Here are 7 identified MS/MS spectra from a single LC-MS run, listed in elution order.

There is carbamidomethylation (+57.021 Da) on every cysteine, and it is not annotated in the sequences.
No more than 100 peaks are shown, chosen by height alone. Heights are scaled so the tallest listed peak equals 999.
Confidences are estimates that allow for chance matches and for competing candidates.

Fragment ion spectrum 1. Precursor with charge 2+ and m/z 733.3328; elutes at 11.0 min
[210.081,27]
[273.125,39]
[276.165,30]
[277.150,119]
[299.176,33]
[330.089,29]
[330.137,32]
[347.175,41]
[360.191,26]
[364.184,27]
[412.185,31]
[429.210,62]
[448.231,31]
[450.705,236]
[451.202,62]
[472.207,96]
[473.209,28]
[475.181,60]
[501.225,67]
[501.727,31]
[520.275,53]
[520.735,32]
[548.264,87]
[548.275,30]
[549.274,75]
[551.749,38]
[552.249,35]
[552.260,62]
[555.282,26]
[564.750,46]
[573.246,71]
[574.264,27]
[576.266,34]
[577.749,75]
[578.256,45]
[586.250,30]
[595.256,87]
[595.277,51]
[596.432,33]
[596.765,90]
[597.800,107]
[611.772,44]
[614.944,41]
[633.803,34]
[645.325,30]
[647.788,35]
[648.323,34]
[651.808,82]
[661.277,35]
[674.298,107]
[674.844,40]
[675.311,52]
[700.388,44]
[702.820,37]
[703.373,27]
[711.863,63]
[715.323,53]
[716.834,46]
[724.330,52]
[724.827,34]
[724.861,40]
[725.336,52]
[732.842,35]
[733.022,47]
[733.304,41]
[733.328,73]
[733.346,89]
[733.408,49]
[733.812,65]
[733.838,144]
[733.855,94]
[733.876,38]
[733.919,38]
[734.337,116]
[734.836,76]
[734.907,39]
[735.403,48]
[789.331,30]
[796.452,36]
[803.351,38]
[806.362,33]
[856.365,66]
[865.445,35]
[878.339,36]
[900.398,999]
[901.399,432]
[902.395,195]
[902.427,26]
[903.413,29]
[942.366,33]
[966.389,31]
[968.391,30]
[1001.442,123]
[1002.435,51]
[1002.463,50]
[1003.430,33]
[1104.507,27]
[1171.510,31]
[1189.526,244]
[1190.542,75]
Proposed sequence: YLSTTPETTHCR (99%)
Error: -10.7 ppm | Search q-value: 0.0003
Ions assigned: [(472.207, "y3"), (573.246, "y4"), (674.298, "y5"), (803.351, "y6"), (900.398, "y7"), (450.705, "y7++"), (1001.442, "y8"), (501.225, "y8++"), (551.749, "y9++"), (1189.526, "y10"), (595.277, "y10++"), (651.808, "y11++"), (277.150, "b2"), (364.184, "b3"), (1171.510, "y10-H2O"), (586.250, "y10-H2O++"), (548.275, "b5-H2O"), (645.325, "b6-H2O"), (724.330, "parent-H2O++"), (473.209, "y3 isotope"), (501.727, "y8++ isotope"), (552.249, "y9++ isotope"), (724.827, "parent-H2O++ isotope"), (901.399, "y7 isotope"), (902.395, "y7 2nd isotope")]

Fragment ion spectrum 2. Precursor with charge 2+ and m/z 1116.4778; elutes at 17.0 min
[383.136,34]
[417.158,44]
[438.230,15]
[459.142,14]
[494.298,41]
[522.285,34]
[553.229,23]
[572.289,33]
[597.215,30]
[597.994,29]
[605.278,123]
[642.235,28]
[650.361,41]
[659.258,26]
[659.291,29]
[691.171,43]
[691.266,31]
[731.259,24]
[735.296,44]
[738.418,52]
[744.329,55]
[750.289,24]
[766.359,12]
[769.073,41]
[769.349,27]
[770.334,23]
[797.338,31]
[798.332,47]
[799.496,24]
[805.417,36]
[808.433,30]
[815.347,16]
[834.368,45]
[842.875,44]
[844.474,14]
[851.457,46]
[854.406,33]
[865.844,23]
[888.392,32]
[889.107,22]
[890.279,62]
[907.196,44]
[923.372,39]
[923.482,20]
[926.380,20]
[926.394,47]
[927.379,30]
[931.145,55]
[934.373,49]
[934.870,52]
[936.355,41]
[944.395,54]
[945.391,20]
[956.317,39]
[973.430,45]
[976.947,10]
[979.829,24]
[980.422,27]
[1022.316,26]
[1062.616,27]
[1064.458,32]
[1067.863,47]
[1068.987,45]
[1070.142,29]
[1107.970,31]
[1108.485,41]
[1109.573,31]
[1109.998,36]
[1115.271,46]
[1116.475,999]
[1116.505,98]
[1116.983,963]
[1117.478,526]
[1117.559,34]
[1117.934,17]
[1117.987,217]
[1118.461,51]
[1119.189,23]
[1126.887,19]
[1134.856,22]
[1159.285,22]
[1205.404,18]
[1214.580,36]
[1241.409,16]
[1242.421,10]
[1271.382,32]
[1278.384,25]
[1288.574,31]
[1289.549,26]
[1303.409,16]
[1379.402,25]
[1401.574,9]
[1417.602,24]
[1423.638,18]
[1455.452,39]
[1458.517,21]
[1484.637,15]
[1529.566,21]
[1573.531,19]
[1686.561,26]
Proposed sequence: EGTENQGVEPQDEVDGGDTQK (90%)
Error: -2.3 ppm | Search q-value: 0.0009
Ions assigned: [(605.278, "y6"), (1288.574, "y12"), (1417.602, "y13"), (417.158, "b4"), (659.258, "b6"), (815.347, "b8"), (944.395, "b9"), (842.875, "y16-NH3++"), (642.235, "b6-NH3"), (797.338, "b8-H2O"), (798.332, "b8-NH3"), (926.380, "b9-H2O"), (927.379, "b9-NH3"), (1107.970, "parent-NH3++"), (1116.475, "parent++"), (945.391, "b9 isotope"), (1116.983, "parent++ isotope"), (1117.478, "parent++ 2nd isotope"), (1117.987, "parent++ 3rd isotope")]

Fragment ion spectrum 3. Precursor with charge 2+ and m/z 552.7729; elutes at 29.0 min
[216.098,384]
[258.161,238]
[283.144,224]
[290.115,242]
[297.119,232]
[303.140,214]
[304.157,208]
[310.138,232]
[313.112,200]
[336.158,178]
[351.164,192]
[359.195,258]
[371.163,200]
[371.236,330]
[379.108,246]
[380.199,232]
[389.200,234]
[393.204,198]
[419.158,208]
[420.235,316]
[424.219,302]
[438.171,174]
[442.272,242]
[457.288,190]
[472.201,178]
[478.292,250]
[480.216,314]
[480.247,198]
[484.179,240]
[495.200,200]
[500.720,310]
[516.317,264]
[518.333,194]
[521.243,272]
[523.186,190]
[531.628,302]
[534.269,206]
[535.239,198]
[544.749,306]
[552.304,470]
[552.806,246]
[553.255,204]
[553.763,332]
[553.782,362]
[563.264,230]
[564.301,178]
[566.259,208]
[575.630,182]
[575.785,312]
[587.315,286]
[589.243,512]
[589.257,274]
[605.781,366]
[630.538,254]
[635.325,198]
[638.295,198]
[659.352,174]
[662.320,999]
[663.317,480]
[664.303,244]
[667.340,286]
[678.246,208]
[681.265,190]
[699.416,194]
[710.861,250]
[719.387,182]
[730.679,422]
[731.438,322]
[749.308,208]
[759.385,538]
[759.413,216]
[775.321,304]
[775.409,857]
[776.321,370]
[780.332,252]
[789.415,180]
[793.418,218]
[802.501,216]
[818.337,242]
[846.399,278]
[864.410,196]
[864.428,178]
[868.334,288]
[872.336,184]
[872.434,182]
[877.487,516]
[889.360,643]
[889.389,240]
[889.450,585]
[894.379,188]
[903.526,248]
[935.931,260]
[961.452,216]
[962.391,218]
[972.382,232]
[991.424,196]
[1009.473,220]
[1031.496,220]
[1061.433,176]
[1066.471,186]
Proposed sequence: SQNLVDICR (90%)
Error: -7.3 ppm | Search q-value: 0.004
Ions assigned: [(563.264, "y4"), (662.320, "y5"), (775.409, "y6"), (889.450, "y7"), (216.098, "b2"), (872.434, "y7-NH3"), (313.112, "b3-NH3"), (663.317, "y5 isotope")]

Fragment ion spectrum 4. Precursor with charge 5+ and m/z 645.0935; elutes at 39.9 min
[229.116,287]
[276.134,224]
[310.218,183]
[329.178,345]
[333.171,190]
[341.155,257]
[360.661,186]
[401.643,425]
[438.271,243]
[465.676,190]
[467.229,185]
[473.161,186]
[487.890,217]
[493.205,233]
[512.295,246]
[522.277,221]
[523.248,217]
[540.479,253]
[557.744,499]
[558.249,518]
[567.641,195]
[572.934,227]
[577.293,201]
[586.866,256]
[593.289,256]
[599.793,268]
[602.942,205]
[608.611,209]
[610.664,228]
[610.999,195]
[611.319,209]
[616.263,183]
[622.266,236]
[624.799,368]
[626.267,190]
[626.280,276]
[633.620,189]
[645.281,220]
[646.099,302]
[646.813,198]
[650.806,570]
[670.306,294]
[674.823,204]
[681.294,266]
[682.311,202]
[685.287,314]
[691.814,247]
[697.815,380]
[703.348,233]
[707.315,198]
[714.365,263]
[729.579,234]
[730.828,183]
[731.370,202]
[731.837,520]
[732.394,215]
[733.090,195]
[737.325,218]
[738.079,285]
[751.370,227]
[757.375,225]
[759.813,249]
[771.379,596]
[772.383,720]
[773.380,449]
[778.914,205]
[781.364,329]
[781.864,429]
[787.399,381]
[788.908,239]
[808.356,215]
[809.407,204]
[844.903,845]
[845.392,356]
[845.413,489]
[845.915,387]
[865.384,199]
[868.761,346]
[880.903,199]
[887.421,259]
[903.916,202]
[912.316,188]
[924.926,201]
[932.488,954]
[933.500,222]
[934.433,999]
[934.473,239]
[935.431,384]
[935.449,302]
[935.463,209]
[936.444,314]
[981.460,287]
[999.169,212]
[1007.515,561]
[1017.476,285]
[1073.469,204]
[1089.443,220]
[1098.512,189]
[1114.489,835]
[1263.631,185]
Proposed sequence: FQCEGSETHLALCPIVQHPEDTCIHSR (90%)
Error: -5.5 ppm | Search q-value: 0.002
Ions assigned: [(512.295, "y4"), (1114.489, "y9"), (557.744, "y9++"), (626.280, "y10++"), (844.903, "y14++"), (924.926, "y15++"), (981.460, "y16++"), (276.134, "b2"), (681.294, "y11-H2O++"), (730.828, "y12-H2O++"), (622.266, "b11-NH3++"), (558.249, "y9++ isotope")]

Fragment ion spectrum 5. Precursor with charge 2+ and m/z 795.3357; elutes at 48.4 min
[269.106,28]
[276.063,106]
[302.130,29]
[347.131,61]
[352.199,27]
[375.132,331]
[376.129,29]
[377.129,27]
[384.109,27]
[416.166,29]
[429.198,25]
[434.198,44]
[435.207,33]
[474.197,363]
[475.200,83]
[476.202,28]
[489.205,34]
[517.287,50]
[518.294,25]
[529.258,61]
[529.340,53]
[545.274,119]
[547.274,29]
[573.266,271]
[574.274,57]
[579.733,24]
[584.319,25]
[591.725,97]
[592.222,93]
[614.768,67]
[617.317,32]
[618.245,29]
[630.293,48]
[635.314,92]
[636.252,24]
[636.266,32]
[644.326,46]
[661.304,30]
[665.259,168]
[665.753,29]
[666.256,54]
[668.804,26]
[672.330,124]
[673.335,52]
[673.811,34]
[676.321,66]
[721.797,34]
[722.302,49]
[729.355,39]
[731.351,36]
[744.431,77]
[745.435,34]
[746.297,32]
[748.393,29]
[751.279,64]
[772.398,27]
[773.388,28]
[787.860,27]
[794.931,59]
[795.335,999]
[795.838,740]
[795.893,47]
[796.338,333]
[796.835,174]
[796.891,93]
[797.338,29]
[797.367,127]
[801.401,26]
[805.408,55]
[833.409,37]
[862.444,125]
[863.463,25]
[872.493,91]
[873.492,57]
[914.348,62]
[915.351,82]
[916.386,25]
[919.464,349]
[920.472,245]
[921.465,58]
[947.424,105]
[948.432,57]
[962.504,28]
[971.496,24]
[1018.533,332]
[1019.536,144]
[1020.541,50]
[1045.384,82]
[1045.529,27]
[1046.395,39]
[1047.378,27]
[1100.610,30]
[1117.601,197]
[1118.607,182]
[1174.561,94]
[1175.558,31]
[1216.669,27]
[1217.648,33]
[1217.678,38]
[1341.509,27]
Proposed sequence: FLFHMYDSDSDGR (90%)
Error: -3.0 ppm | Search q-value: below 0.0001
Ions assigned: [(434.198, "y4"), (636.252, "y6"), (751.279, "y7"), (914.348, "y8"), (1045.384, "y9"), (591.725, "y10++"), (665.259, "y11++"), (721.797, "y12++"), (545.274, "b4"), (676.321, "b5"), (618.245, "y6-H2O"), (517.287, "a4"), (795.335, "parent++"), (518.294, "a4 isotope"), (592.222, "y10++ isotope"), (722.302, "y12++ isotope"), (795.838, "parent++ isotope"), (796.338, "parent++ 2nd isotope"), (796.835, "parent++ 3rd isotope"), (1046.395, "y9 isotope")]
Likely co-fragmented peptide: CDVVVVGGGISGMAAAK/2 at m/z 795.90, with b2 276.063, b3 375.132, b4 474.197, b5 573.266, y7 635.314, b6 672.330, b7 729.355, y8 748.393, y10 862.444, y11 919.464, y12 1018.533, y13 1117.601, y14 1216.669

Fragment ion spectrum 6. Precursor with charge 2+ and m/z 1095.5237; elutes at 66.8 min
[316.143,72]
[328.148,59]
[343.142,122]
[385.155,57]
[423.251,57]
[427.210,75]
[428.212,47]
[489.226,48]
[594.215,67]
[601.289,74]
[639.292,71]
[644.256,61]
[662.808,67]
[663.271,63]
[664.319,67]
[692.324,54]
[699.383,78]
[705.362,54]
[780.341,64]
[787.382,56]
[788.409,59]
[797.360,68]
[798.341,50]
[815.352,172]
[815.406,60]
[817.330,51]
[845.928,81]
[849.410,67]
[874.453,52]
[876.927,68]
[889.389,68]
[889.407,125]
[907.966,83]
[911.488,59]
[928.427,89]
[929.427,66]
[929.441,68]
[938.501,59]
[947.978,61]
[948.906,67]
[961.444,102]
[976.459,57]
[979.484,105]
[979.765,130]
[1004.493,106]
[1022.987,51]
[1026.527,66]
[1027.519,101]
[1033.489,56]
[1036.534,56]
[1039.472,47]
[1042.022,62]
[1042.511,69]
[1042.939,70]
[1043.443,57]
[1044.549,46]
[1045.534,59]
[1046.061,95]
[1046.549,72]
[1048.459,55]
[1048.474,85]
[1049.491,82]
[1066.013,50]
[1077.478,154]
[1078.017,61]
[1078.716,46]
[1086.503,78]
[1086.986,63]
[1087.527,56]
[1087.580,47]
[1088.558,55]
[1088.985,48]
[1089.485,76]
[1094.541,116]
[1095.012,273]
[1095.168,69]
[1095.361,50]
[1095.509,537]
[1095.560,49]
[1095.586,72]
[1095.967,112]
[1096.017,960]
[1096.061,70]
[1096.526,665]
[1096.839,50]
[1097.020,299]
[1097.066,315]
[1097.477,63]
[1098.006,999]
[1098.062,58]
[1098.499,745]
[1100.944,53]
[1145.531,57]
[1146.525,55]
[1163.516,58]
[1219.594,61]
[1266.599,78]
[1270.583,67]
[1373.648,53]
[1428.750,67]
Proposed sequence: SPECLDLLVDSGAEVEATER (90%)
Error: +7.8 ppm | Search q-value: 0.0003
Ions assigned: [(961.444, "y9"), (1048.474, "y10"), (1163.516, "y11"), (815.352, "b7"), (928.427, "b8"), (1027.519, "b9"), (797.360, "b7-H2O"), (1086.503, "parent-H2O++"), (1086.986, "parent-NH3++"), (1095.509, "parent++"), (929.427, "b8 isotope")]

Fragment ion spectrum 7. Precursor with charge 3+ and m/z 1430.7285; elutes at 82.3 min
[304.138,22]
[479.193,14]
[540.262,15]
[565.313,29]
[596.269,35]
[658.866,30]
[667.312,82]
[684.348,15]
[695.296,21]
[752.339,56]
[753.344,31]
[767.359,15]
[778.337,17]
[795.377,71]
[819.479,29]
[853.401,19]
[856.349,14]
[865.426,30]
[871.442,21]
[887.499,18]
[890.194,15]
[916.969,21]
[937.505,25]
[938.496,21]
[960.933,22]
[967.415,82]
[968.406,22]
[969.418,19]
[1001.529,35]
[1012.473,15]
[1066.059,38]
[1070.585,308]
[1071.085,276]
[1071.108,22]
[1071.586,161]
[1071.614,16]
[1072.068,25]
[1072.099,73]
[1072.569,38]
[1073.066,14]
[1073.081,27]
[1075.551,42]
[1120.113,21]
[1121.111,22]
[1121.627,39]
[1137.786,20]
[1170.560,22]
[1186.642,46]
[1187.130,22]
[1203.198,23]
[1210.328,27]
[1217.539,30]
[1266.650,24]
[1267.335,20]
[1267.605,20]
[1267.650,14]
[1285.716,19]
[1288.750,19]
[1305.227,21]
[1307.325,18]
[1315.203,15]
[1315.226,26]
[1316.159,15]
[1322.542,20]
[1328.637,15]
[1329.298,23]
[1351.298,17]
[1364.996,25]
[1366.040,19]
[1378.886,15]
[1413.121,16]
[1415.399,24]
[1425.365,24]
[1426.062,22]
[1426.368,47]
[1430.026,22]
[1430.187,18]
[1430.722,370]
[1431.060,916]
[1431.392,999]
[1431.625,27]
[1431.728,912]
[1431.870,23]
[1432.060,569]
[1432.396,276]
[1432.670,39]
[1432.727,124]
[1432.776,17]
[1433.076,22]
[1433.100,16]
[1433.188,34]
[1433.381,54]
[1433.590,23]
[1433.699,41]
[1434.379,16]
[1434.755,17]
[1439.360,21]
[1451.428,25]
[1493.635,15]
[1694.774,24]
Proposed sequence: VTYMTAQGDPEEEVIGTVMVPGSQNNLLLKPLLPDTEYK (90%)
Error: +3.5 ppm | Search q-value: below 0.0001
Ions assigned: [(540.262, "y4"), (752.339, "y6"), (865.426, "y7"), (1075.551, "y9"), (658.866, "y11++"), (1070.585, "y19++"), (1120.113, "y20++"), (1285.716, "y23++"), (596.269, "b5"), (667.312, "b6"), (795.377, "b7"), (967.415, "b9"), (1322.542, "b12"), (1186.642, "y10-NH3"), (1305.227, "y24-H2O++"), (778.337, "b7-NH3"), (1430.722, "parent+++"), (753.344, "y6 isotope"), (1071.085, "y19++ isotope"), (1071.586, "y19++ 2nd isotope"), (1431.060, "parent+++ isotope"), (1431.392, "parent+++ 2nd isotope"), (1431.728, "parent+++ 3rd isotope")]

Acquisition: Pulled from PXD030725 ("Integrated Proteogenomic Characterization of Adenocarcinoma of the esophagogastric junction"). Material from Homo sapiens was analysed. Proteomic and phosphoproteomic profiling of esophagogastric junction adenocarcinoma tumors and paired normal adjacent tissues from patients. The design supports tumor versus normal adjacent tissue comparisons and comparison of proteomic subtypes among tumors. Sample details: material: esophagogastric junction tissue. Proteolysis was carried out with trypsin. The spectra were recorded on autoflex.